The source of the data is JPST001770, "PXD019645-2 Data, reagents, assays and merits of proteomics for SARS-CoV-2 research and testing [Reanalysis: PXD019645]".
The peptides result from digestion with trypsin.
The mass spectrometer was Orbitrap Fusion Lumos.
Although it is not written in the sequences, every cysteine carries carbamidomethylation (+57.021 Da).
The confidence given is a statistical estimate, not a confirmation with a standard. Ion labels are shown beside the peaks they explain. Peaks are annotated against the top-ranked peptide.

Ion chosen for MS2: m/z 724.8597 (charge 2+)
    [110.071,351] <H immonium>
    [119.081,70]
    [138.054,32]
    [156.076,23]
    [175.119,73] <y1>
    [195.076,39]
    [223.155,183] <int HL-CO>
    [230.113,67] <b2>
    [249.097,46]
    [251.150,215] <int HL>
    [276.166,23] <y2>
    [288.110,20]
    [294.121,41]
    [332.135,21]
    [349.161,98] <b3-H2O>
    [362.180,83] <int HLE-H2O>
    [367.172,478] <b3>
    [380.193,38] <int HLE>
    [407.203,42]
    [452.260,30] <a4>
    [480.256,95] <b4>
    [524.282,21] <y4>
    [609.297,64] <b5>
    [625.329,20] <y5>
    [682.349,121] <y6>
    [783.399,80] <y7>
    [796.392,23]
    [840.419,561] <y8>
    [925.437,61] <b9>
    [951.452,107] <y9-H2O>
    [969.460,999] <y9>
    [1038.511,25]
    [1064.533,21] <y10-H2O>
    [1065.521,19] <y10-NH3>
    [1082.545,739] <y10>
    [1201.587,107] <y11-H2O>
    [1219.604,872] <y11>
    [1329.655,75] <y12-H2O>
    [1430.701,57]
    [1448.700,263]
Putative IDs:
* TQHLEGTGTFTTR - 99%
Elemental formula: C61H97N19O22 | Monoisotopic mass: 1447.7056 Da | Error: -0.5 ppm | Bonds covered: 10 of 12 | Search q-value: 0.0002